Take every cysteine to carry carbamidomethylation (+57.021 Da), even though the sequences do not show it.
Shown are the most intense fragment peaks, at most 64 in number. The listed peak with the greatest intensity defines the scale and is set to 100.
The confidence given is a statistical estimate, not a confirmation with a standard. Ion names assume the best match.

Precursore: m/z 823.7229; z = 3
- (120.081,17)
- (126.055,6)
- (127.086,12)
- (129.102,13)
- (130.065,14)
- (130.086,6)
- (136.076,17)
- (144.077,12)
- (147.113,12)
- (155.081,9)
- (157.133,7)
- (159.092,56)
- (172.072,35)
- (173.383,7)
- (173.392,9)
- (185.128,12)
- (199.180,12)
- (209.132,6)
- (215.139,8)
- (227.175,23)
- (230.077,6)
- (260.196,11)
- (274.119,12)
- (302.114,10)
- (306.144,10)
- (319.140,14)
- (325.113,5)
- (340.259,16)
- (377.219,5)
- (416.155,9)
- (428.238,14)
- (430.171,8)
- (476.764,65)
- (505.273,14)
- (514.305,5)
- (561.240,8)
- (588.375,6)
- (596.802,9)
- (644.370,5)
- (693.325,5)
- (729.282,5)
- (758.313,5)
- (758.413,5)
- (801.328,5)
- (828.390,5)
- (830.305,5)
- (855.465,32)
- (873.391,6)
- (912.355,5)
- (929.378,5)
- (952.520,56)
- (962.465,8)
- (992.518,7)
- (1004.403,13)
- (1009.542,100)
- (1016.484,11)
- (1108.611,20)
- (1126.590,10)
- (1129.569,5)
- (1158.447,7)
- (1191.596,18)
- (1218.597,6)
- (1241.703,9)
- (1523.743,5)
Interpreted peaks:
Imm-F	120.081
int. GP-CO	127.086
y1-H2O	129.102
y1-NH3	130.086
a1	144.077
y1	147.113
int. GP	155.081
Imm-W	159.092
b1	172.072
int. ND	230.077
y2	260.196
b2-NH3	302.114
b2	319.140
int. NDW	416.155
y8++	428.238
b3-NH3	430.171
y9++	476.764
y10++	505.273
b4	561.240
y6	644.370
y7	758.413
b7-NH3	830.305
y8	855.465
b8-NH3	929.378
y9	952.520
y10-NH3	992.518
y10	1009.542
y11	1108.611
b10-NH3	1158.447
y14	1523.743
Sequence: (+43.01)-QFQNGNDVNDWVGPPNNNGVIK
Confidence: moderate, 80%

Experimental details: Experimental condition: organism: human gut microbiota; material: fecal microbes (stool). Digest: trypsin. Which instrument and fragmentation? Orbitrap Fusion and HCD.